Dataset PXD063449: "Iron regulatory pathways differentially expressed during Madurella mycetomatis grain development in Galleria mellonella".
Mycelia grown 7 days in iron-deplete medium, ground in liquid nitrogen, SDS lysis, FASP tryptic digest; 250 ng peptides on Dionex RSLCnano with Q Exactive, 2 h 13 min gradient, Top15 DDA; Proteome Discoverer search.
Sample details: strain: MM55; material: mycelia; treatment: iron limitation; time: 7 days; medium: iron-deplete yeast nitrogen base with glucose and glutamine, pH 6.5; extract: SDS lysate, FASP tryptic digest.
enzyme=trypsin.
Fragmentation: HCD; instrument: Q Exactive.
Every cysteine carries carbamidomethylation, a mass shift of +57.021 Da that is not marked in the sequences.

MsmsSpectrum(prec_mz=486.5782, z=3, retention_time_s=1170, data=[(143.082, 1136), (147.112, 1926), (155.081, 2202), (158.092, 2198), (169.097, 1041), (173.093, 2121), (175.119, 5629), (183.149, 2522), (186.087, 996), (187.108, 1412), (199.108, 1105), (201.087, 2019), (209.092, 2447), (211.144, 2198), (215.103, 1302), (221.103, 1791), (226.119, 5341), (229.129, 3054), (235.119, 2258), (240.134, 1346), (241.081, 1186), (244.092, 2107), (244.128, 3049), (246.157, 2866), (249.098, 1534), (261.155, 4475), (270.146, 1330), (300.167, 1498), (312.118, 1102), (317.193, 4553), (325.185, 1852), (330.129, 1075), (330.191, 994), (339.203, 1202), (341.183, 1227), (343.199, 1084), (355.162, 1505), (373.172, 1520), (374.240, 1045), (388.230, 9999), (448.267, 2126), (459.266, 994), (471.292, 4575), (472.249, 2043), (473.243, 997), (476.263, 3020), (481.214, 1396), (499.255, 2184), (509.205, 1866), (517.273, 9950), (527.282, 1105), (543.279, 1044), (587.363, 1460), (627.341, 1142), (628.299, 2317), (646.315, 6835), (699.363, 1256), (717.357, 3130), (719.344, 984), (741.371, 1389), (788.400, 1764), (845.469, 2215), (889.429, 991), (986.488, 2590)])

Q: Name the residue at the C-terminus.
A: Arginine (R)

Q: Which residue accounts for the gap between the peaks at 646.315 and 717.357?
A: The separation is 71.042, consistent with alanine (A) at residue mass 71.037.

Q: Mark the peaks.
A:
388.230	y4
517.273	y5
646.315	y6
175.119	y1
317.193	y3
717.357	y7
229.129	y2-NH3
244.128	DK internal
246.157	y2
986.488	y10
628.299	y6-H2O
155.081	TA-H2O internal
158.092	y1-NH3
499.255	y5-H2O
173.093	TA internal
201.087	AE internal
325.185	b3-H2O
788.400	y8
373.172	DKE internal
355.162	DKE-H2O internal
300.167	y3-NH3
187.108	a2
741.371	b7
270.146	PTA internal
215.103	b2
341.183	PTAA internal
143.082	AA internal
199.108	PT internal
312.118	AEE-H2O internal
343.199	b3
330.129	AEE internal
889.429	y9

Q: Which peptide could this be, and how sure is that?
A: VDKEPTAAEEAAAR
How sure: 0.99
Other contenders: none

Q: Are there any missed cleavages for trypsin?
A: The chain stayed uncut after K3, which makes 1.

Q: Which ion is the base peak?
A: At m/z 388.230 the ion is y4, which denotes the last 4 residues (AAAR), charge 1+.

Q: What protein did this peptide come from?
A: Nuclear movement protein nudC (MMYC01_204263, A0A175W5B2), residues 2 to 15.

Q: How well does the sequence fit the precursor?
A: The calculated m/z comes out at 486.5792, for an error of -2.1 ppm.